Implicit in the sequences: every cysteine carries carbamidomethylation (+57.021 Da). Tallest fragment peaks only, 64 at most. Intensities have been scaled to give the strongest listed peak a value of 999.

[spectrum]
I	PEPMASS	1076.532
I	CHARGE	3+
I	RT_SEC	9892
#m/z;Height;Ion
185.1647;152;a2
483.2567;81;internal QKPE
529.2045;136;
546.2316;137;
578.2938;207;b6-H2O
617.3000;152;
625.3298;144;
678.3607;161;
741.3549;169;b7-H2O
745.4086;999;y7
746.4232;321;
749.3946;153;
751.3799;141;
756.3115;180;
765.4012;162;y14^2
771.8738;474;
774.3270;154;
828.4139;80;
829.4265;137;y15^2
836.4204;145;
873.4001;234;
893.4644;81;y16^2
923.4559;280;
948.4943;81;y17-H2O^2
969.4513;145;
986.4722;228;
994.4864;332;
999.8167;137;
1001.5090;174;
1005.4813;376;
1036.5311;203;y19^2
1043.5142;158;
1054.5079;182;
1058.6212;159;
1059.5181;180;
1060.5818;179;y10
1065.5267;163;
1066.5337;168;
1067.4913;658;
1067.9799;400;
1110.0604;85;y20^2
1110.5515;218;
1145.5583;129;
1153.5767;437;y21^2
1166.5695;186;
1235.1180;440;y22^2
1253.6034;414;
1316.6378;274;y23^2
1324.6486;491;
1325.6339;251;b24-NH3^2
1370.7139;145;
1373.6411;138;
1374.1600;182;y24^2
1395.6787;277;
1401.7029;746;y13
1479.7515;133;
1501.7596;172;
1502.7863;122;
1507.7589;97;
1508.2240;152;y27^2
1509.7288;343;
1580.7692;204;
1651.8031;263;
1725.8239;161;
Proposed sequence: VLGPNN(+0.98)YYSFASQQQKPEDTTIPSTELAK (prob. 50%) or VLGPNNYYSFASQQQKPEDTTIPSTELAK picked at isotope +1 (prob. 25%) or VLGPN(+0.98)NYYSFASQQQKPEDTTIPSTELAK (prob. 15%)
Protein match: 26S proteasome non-ATPase regulatory subunit 8 (PSMD8, P48556)

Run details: This one is from Homo sapiens. Human cell lysate tryptic digest; online SCX (homemade column, salt steps 5–500 mM plus flow-through) to trap to 50 cm EASY-Spray C18 RP UHPLC, or 1D RP gradients 45–600 min; Q Exactive DDA. Experimental condition: material: cell lysate tryptic digest; method: 1D RP UHPLC-MS/MS, 360 min gradient. Peptide fragmentation: HCD.